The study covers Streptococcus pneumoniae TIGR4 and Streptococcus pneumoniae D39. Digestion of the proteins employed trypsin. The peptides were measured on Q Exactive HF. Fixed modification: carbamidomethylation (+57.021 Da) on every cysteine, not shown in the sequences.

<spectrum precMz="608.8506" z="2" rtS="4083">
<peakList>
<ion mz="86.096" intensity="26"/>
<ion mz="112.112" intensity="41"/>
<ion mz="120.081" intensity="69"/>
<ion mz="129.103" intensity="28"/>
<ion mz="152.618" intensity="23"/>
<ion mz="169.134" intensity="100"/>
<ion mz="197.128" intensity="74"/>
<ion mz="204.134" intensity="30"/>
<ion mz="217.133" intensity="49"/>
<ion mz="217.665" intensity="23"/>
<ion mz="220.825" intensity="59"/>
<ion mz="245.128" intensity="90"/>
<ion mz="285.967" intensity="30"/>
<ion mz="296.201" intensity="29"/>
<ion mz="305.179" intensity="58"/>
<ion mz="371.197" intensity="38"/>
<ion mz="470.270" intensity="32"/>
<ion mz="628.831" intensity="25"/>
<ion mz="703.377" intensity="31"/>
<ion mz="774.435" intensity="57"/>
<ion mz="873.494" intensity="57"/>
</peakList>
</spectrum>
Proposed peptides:
#1 FPVVAVEAVTGK | highly likely, 90%
PTMs: none
Matched intensity: 63%
From protein: Threonine synthase (thrC, A0A0H2US33)
Organism: Streptococcus pneumoniae
Measured neutral mass: 1215.687 Da
Residues whose order the peaks leave open: F1-P2, A5-V9, G11-K12
Assignments: {"imm. F": 120.081, "y1-H2O": 129.103, "internal-PV-CO": 169.134, "internal-PV": 197.128, "y2": 204.134, "a2": 217.133, "b2": 245.128, "y3": 305.179, "y8": 774.435, "y9": 873.494}